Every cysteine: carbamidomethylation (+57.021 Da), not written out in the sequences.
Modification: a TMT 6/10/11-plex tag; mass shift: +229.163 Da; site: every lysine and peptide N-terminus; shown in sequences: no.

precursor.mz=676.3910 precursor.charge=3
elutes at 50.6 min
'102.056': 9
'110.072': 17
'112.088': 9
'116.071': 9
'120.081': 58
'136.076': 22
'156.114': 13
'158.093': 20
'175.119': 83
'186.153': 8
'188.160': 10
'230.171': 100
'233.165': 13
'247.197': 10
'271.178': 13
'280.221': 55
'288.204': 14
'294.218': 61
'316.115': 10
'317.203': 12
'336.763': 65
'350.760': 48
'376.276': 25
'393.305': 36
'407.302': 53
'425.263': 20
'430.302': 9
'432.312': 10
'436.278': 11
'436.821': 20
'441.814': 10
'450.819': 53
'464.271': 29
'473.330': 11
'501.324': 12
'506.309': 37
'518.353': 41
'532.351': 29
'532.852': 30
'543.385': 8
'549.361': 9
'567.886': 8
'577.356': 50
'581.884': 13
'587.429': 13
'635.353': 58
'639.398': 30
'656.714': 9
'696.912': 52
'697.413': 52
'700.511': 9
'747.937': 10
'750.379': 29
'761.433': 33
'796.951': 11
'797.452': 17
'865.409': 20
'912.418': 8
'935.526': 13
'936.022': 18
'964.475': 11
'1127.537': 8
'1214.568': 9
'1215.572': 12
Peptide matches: {"KLLSYVDDEAFIR": "firm, 99%"}
Modified residues: only the fixed ones; Monoisotopic mass: 2026.1505 Da; Precursor mass error: +0.3 ppm; Explained intensity: 65%; Backbone bonds with an ion: 12 of 12; Precursor neutral mass: 2026.151 Da; Order not fixed by the main ion series: none
Fragment ions:
mz,ion
230.171,tag ion
175.119,y1
294.218,b1++
635.353,y5
120.081,imm(F)
450.819,b4++
407.302,b3++
697.413,b8++ isotope
696.912,b8++
350.760,b2++
506.309,y4
761.433,b9++
532.852,b5++ isotope
639.398,b7++
532.351,b5++
750.379,y6
136.076,imm(Y)
158.093,y1-NH3
865.409,y7
797.452,b10++ isotope
288.204,y2
587.429,b1
271.178,y2-NH3
581.884,b6++
1215.572,y10 isotope
964.475,y8
796.951,b10++
441.814,b4-H2O++
316.115,internal-DEA
102.056,imm(E)
112.088,imm(R-NH3)
1214.568,y10
700.511,b2
1127.537,y9

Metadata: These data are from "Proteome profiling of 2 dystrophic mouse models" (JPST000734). Derived from Mus musculus. The sample: strain: C57BL/6 background; material: tibialis anterior muscle; health: mixed: healthy and Duchenne muscular dystrophy models; time: 80 weeks of age; multiplexed genotypes: wild type, mdx, mdx52 (3 mice each); fraction: IEF fraction 62. The enzyme used for digestion was trypsin. Acquisition details: instrument Q Exactive, fragmentation HCD.